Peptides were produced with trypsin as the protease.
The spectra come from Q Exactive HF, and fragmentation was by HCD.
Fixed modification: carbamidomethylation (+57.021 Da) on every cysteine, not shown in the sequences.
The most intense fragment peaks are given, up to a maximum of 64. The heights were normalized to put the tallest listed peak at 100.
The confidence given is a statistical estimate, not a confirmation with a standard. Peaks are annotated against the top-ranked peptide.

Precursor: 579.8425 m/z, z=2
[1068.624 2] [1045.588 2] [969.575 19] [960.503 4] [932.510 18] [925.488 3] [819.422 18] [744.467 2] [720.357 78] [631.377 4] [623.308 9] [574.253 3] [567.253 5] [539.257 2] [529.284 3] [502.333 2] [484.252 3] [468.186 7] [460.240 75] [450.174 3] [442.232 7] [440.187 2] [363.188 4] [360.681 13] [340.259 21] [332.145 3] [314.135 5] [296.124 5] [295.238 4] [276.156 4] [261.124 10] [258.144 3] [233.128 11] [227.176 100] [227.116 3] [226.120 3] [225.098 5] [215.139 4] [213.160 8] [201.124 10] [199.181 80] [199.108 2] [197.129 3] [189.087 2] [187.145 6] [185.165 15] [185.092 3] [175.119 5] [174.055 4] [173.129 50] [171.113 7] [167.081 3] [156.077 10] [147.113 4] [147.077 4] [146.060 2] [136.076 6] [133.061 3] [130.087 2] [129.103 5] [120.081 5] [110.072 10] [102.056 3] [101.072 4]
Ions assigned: E immonium 102.056, y1-H2O 129.103, y1-NH3 130.087, Y immonium 136.076, y1 147.113, int. PS-H2O 167.081, int. PS 185.092, int. IV-CO 185.165, int. VP 197.129, a2 199.181, int. IV 213.160, b2 227.176, int. PY-CO 233.128, y2-H2O 258.144, int. PY 261.124, y2 276.156, int. PSE-H2O 296.124, int. PSE 314.135, b3 340.259, y6^2 360.681, y3 363.188, y4-H2O 442.232, y4 460.240, int. PYPSE 574.253, y5 623.308, y6 720.357, y7 819.422, y8 932.510, y9 1045.588
Proposed peptides:
#1 ILIVPYPSEK (0.99)
Modified residues: none; Molecular formula: C56H91N11O15; Calculated mass: 1157.6696 Da; Precursor mass error: +0.7 ppm; Bonds covered: 9 of 9; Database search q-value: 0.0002; Measured neutral mass: 1157.670 Da; Residues whose order the peaks leave open: none